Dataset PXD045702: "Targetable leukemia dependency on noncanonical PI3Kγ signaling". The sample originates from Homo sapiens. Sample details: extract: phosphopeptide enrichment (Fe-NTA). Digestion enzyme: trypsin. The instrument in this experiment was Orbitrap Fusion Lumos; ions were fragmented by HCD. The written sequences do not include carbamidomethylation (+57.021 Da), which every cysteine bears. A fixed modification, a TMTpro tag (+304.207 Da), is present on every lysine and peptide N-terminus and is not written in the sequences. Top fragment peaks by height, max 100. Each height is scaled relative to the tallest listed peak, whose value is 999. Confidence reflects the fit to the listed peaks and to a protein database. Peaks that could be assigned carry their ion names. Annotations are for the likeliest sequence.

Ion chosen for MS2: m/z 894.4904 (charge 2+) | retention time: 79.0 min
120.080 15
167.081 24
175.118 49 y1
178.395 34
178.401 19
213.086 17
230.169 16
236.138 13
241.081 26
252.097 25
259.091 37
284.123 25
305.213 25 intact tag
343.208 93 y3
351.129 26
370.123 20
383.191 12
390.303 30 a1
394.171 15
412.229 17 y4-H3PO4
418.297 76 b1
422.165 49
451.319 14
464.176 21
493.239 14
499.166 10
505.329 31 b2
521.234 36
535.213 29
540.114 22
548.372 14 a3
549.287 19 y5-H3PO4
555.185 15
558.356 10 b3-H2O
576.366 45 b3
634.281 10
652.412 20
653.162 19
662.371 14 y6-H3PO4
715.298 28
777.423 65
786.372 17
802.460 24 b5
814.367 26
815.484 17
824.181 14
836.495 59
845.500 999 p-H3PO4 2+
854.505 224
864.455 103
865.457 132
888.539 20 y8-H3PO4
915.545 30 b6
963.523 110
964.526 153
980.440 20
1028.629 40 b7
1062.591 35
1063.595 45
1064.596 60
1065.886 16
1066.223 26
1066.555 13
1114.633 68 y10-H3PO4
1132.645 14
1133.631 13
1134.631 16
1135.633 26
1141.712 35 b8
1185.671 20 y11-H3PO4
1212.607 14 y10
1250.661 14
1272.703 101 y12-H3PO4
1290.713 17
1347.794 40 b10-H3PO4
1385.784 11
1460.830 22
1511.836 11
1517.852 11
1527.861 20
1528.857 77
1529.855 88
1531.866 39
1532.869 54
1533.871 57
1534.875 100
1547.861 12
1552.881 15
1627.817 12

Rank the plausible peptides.
#1 ISAPELLLHS[Phospho]PAR (99%)